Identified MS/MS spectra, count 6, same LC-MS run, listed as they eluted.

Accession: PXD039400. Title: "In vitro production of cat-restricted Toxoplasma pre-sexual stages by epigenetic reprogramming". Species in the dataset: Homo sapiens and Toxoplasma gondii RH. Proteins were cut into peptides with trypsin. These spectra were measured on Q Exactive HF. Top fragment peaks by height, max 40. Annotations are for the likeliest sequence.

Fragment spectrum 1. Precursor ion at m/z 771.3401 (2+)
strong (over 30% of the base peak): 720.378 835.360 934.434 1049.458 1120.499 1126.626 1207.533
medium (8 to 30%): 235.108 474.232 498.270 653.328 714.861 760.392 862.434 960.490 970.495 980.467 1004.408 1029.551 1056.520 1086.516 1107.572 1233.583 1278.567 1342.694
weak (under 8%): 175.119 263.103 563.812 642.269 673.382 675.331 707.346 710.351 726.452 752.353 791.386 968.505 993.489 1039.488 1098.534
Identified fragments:
y1 +R: 175.119
y5: 675.331
y6 +C(+57.02): 835.360
y7 +V: 934.434
y8 +D: 1049.458
y9 +A: 1120.499
y10 +S: 1207.533
y11 +A: 1278.567
b2 +DF: 263.103
a2: 235.108
Call: DFASADVC(+57.02)EEELR as its M+1 isotope
ID confidence: firm, 99%
PTMs: carbamidomethylation on C8 | Formula: C63H97N17O26S | Theoretical neutral mass: 1539.6511 Da | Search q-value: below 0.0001

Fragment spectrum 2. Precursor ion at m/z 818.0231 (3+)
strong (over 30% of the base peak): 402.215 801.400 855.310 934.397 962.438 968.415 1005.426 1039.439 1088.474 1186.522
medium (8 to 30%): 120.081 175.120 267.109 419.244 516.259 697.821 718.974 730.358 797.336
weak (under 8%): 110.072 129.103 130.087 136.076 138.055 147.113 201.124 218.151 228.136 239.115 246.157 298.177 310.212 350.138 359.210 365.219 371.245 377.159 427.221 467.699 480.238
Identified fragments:
y1 +K: 147.113
y2 +A: 218.151
y3 +F: 365.219
y4 +D: 480.238
y7 +DSD: 797.336
y8 +H: 934.397
y8(2+): 467.699
y9 +A: 1005.426
b2 +HE: 267.109
b7: 855.310
b8 +I: 968.415
b9 +A: 1039.439
b10 +F: 1186.522
y1-H2O: 129.103
y1-NH3: 130.087
y2-NH3: 201.124
y10-CH4SO: 1088.474
b3-H2O: 377.159
a2: 239.115
imm. H: 110.072
imm. F: 120.081
Call: HEQTDEDIAFLM(+15.99)AHDSDDFAK as its M+1 isotope
ID confidence: firm, 99%
PTMs: oxidation on M12 | Formula: C104H151N27O40S | Theoretical neutral mass: 2450.0332 Da | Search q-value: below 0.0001

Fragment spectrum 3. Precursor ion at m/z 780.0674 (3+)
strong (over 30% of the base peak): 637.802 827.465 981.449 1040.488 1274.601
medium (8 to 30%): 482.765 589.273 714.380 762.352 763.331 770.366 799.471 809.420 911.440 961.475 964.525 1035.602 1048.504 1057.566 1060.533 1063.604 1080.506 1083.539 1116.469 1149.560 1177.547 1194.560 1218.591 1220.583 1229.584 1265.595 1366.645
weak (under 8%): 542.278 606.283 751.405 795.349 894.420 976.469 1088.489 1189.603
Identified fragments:
y7: 751.405
y8 +C(+57.02): 911.440
y9 +E: 1040.488
y10 +H: 1177.547
y10(2+): 589.273
y11 +P: 1274.601
y11(2+): 637.802
b6: 714.380
b7 +I: 827.465
b8 +H: 964.525
b8(2+): 482.765
b9 +V: 1063.604
y8-NH3: 894.420
a7: 799.471
a9: 1035.602
Call: RDDLTIIHVPHEC(+57.02)VGYVTGR as its M+1 isotope
ID confidence: good, 90%
PTMs: carbamidomethylation on C13 | Formula: C101H161N31O31S | Theoretical neutral mass: 2336.1695 Da | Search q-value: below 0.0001

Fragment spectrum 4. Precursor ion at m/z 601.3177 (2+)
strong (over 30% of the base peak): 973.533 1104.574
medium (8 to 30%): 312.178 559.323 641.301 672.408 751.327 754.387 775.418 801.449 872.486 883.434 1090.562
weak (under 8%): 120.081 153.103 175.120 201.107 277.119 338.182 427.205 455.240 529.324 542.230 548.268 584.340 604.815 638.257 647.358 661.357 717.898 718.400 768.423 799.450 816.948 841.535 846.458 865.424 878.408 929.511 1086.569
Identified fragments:
y1 +R: 175.120
y5: 559.323
y6 +L: 672.408
y7 +E: 801.449
y8 +A: 872.486
y9 +T: 973.533
y10 +M: 1104.574
y10-H2O: 1086.569
a2: 201.107
Call: PMTAELAEALR
ID confidence: firm, 99%
PTMs: none | Formula: C51H88N14O17S | Theoretical neutral mass: 1200.6173 Da | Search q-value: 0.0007

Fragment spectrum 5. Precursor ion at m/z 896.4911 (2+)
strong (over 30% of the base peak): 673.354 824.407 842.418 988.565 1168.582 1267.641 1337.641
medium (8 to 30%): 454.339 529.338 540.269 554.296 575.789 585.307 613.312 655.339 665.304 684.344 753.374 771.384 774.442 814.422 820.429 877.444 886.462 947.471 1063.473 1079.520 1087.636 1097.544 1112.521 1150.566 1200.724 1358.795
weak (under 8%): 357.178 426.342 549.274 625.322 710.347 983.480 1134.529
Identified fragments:
y6: 673.354
y7 +F: 820.429
y8 +Y: 983.480
y9 +E: 1112.521
y11 +PQ: 1337.641
b4: 454.339
y6-H2O: 655.339
b14-NH3(2+): 814.422
a4: 426.342
Call: KLVIPQEYFPSVDQK as its M+1 isotope
ID confidence: good, 85%
Other contenders: another sequence or form [speculative, 15%]
PTMs: none | Formula: C84H131N19O24 | Theoretical neutral mass: 1789.9614 Da | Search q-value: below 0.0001

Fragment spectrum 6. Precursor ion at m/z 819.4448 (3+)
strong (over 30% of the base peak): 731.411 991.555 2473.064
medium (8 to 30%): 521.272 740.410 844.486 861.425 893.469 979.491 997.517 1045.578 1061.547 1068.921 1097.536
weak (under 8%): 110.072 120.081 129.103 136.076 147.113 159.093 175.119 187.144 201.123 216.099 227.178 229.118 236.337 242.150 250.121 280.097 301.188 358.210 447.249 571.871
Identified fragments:
y1 +K: 147.113
y3 +GP: 301.188
y4 +G: 358.210
y5 +Y: 521.272
y7 +PL: 731.411
y8 +L: 844.486
y9 +F: 991.555
b2 +QL: 242.150
b6: 740.410
y1-H2O: 129.103
b9-H2O: 997.517
SI internal: 201.123
imm. H: 110.072
imm. F: 120.081
imm. Y: 136.076
Call: QLHTIFTSSISTFFLPLYGGPK as its M+2 isotope
ID confidence: good, 90%
PTMs: none | Formula: C118H176N26O31 | Theoretical neutral mass: 2453.2995 Da | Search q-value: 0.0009